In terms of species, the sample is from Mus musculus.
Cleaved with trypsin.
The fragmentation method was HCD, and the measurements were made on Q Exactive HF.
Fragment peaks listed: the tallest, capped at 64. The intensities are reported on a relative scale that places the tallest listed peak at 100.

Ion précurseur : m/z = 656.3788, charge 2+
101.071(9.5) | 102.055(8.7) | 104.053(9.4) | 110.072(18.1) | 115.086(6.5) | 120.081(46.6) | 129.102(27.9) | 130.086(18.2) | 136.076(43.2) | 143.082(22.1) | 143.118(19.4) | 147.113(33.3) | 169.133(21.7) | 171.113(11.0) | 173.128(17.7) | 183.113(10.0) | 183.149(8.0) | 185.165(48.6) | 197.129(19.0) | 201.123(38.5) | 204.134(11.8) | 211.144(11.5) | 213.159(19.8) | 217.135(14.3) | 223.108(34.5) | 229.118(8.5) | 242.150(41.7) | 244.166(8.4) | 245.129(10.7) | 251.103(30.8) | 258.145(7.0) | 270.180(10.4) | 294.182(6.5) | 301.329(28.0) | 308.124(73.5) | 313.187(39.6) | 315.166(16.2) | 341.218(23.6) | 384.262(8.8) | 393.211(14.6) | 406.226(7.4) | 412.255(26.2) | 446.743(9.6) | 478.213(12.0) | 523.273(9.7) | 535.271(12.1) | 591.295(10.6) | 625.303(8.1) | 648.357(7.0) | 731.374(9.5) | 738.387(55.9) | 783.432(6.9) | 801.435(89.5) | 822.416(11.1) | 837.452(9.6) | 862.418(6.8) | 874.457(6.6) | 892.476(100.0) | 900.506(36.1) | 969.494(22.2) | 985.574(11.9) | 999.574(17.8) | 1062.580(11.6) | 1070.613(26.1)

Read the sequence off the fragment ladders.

The 2+ precursor ion, m/z 656.3788, has neutral mass 1310.743 Da.

Start at 19.018 (water plus a proton) and follow the y series from the C-terminus:
y1 147.113: +128.095 = K
y? 478.213: +331.100 = an unassigned stretch
y? 591.295: +113.082 = L/I
y? 801.435: +210.140 = a gap, perhaps L/I + P
y? 900.506: +99.071 = V
y? 999.574: +99.068 = V
y? 1070.613: +71.039 = A
The last y ion falls 241.14 short of MH+, which corresponds to a gap, perhaps L/I + Q

The b ladder begins at 1.007 (a proton) and is read from the N-terminus:
b2 143.082: +142.075 = perhaps A + A
b3 242.150: +99.068 = V
b4 313.187: +71.037 = A
b5 412.255: +99.068 = V

Result: {142.075}VAVV{210.140}L{331.100}K, incomplete where a mass is shown. Mass does not tell L from I, so L stands for either.

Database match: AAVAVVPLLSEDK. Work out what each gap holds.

AA weighs 142.074, for the gap of 142.075.
PL weighs 210.137, for the gap of 210.140.
SED weighs 331.102, for the gap of 331.100.
Calculated mass 1310.745 Da; observed 1310.743 Da.

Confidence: 99%
What each peak is:
147.113	y(1)
478.213	y(4)
591.295	y(5)
801.435	y(7)
900.506	y(8)
999.574	y(9)
1070.613	y(10)
143.082	b(2)
242.150	b(3)
313.187	b(4)
412.255	b(5)
129.102	y(1)-H2O
130.086	y(1)-NH3
783.432	y(7)-H2O
115.086	a(2)
384.262	a(5)
270.180	VAV internal
341.218	AVAV internal
102.055	imm. E